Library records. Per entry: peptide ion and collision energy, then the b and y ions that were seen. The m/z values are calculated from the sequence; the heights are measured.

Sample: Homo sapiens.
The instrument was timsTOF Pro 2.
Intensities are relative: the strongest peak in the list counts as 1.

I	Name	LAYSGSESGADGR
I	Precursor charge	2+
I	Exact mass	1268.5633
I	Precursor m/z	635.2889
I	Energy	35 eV
#;mass;Relative intensity;annotation
1;232.1404;0.762;y2
2;348.1918;1.000;b3
3;418.2045;0.686;y4
4;475.2260;0.724;y5
5;562.2580;0.905;y6
6;691.3005;0.600;y7
7;778.3326;0.628;y8
8;835.3541;0.676;y9
9;852.3734;0.381;b9
10;922.3861;0.638;y10
11;923.4105;0.286;b10
12;1085.4495;0.600;y11
13;1156.4866;0.333;y12
$$$$

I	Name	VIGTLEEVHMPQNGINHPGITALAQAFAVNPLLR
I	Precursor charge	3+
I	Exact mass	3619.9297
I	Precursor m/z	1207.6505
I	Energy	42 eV
#;mass;Relative intensity;annotation
1;371.2289;0.933;b4
2;612.3828;0.676;y5
3;742.3981;0.648;b7
4;876.5120;0.365;y17^2+
5;978.5255;0.595;b9
6;1069.0466;0.892;b20^2+
7;1119.5704;0.784;b21^2+
8;1208.1664;0.946;y23^2+
9;1211.6310;1.000;b23^2+
10;1256.6927;0.811;y24^2+
11;1346.6974;0.662;b26^2+
$$$$

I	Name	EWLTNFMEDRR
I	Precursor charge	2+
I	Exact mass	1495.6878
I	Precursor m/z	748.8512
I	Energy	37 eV
#;mass;Relative intensity;annotation
1;316.1292;0.568;b2
2;331.2201;1.000;y2
3;429.2133;0.417;b3
4;446.2470;0.690;y3
5;644.3038;0.604;b5
6;706.3301;0.345;y5
7;791.3723;0.266;b6
8;967.4414;0.525;y7
9;1051.4553;0.317;b8
10;1068.4891;0.259;y8
11;1166.4823;0.281;b9
12;1181.5731;0.403;y9
13;1322.5834;0.230;b10
$$$$

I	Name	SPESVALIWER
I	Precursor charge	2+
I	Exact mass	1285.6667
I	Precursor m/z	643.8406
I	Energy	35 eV
#;mass;Relative intensity;annotation
1;314.1347;0.512;b3
2;401.1667;0.936;b4
3;490.2408;0.536;y3
4;500.2351;0.192;b5
5;571.2722;0.192;b6
6;603.3250;0.264;y4
7;684.3563;0.400;b7
8;716.4090;0.520;y5
9;787.4461;1.000;y6
10;886.5145;0.200;y7
11;973.5466;0.336;y8
12;1102.5891;0.512;y9
$$$$

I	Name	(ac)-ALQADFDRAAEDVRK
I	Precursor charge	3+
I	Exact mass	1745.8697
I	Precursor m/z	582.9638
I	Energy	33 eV
#;mass;Relative intensity;annotation
1;355.1976;0.427;b3
2;402.2823;1.000;y3
3;426.2347;0.516;b4
4;472.7672;0.395;y8^2+
5;517.3093;0.226;y4
6;603.8149;0.564;y10^2+
7;661.3284;0.411;y11^2+
8;696.8469;0.766;y12^2+
9;717.3890;0.177;y6
10;760.8762;0.557;y13^2+
11;788.4261;0.387;y7
12;817.4183;0.605;y14^2+
$$$$

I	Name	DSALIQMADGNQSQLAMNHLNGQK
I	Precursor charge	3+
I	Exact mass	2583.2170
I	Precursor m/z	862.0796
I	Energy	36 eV
#;mass;Relative intensity;annotation
1;274.1034;1.000;b3
2;387.1874;0.846;b4
3;500.2715;0.567;b5
4;628.3301;0.635;b6
5;696.3787;0.577;y6
6;810.4217;0.202;y7
7;820.4021;0.510;y15^2+
8;877.9156;0.865;y16^2+
9;913.4341;0.952;y17^2+
10;941.4622;0.529;y8
11;978.9543;0.615;y18^2+
12;1002.4561;0.231;b10
13;1042.9836;0.769;y19^2+
$$$$

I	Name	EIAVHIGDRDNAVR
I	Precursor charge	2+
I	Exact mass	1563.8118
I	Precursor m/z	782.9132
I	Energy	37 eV
#;mass;Relative intensity;annotation
1;413.2395;0.595;b4
2;459.2674;0.743;y4
3;663.3824;0.973;b6
4;730.3954;0.338;y6
5;1015.5280;0.824;y9
6;1106.5588;1.000;b10
7;1390.7074;0.622;b13
$$$$

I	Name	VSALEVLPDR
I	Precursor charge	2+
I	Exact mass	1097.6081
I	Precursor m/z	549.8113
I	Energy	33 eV
#;mass;Relative intensity;annotation
1;387.1987;0.605;y3
2;500.2715;0.620;b5
3;500.2827;0.465;y4
4;599.3399;0.465;b6
5;599.3511;1.000;y5
6;728.3937;0.416;y6
7;841.4778;0.641;y7
8;912.5149;0.373;y8
9;999.5469;0.465;y9
$$$$

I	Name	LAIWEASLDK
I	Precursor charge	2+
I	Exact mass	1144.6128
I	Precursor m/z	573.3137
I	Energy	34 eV
#;mass;Relative intensity;annotation
1;262.1397;1.000;y2
2;375.2238;0.620;y3
3;462.2558;0.512;y4
4;533.2930;0.372;y5
5;662.3356;0.465;y6
6;684.3715;0.085;b6
7;848.4149;0.535;y7
8;961.4989;0.442;y8
9;1032.5360;0.372;y9
$$$$

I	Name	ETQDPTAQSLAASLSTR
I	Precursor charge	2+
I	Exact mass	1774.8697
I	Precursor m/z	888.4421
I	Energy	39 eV
#;mass;Relative intensity;annotation
1;474.1831;0.853;b4
2;571.2358;0.529;b5
3;634.3519;0.765;y6
4;705.3890;0.368;y7
5;743.3206;0.809;b7
6;905.5051;1.000;y9
7;1033.5636;0.309;y10
8;1071.4952;0.456;b10
9;1104.6007;0.926;y11
10;1205.6484;0.618;y12
11;1302.7012;0.750;y13
$$$$

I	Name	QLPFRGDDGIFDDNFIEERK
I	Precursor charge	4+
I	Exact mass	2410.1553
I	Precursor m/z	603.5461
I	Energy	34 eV
#;mass;Relative intensity;annotation
1;303.2139;0.646;y2
2;411.2294;1.000;y6^2+
3;432.2565;0.240;y3
4;468.2509;0.833;y7^2+
5;525.7643;0.906;y8^2+
6;561.2991;0.104;y4
7;583.2778;0.104;y9^2+
8;656.8120;0.875;y10^2+
9;674.3832;0.802;y5
10;713.3541;0.271;y11^2+
11;821.4516;0.656;y6
12;869.3970;0.521;b15^2+
13;935.4945;0.573;y7
14;990.4603;0.719;b17^2+
15;1050.5215;0.542;y8
16;1099.5531;0.094;b10
17;1165.5483;0.302;y9
$$$$

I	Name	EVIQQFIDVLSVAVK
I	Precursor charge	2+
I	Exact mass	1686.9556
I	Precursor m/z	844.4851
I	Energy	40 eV
#;mass;Relative intensity;annotation
1;229.1183;1.000;b2
2;342.2024;0.403;b3
3;470.2609;0.686;b4
4;503.3188;0.653;y5
5;598.3195;0.831;b5
6;616.4028;0.411;y6
7;715.4713;0.314;y7
8;745.3879;0.250;b6
9;830.4982;0.210;y8
10;858.4720;0.202;b7
11;943.5823;0.564;y9
12;1072.5674;0.573;b9
13;1090.6506;0.444;y10
14;1185.6514;0.492;b10
15;1218.7092;0.379;y11
16;1272.6835;0.718;b11
17;1346.7678;0.395;y12
18;1459.8519;0.081;y13
$$$$